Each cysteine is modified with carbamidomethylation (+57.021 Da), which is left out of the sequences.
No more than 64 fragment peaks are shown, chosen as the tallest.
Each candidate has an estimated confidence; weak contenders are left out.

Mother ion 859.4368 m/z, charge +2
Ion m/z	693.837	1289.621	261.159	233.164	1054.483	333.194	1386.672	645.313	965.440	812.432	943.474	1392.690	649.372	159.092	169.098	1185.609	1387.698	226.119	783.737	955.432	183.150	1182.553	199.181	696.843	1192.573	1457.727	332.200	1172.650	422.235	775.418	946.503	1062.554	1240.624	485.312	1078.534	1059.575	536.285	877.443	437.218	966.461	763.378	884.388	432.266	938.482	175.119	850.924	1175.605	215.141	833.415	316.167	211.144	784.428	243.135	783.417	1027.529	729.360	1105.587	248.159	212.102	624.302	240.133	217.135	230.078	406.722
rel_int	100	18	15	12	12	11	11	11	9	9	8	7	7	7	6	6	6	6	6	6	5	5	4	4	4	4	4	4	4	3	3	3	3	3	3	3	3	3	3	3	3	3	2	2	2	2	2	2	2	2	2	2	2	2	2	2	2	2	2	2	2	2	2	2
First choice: IFAPPNISDMEAVWK
Certainty: 0.99
Modified residues: none
Elemental formula: C80H120N18O22S
Error: +2.6 ppm
Intensity explained: 58%
From protein: Vesicle-associated membrane protein-associated protein A (Vapa, A0A9J7FD42)
Protein positions: 100-114
Protein's organism: Cricetulus griseus
Precursor neutral mass: 1716.859 Da
Order taken from the database: I1-F2, S8-D9, M10-A12, W14-K15
Peak labels:
m/z 159.09: imm. W
m/z 169.10: internal AP
m/z 212.10: internal PN
m/z 233.16: a2
m/z 261.16: b2
m/z 316.17: y2-NH3
m/z 332.20: b3
m/z 333.19: y2
m/z 432.27: y3
m/z 624.30: internal PPNISD
m/z 645.31: y11^2
m/z 693.84: y12^2
m/z 729.36: y13^2
m/z 763.38: y6
m/z 850.92: precursor-NH3^2
m/z 965.44: y8
m/z 1078.53: y9
m/z 1192.57: y10
m/z 1289.62: y11
m/z 1386.67: y12
m/z 1457.73: y13

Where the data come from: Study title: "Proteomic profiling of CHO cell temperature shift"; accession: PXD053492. Sample: Cricetulus griseus. Experimental condition: strain: CHO-K1 (monoclonal antibody producing); material: cells; medium: SFM-II; treatment: temperature shift to 31 °C. Digestion enzyme: trypsin. Precursors were fragmented using HCD; instrument: Orbitrap Eclipse.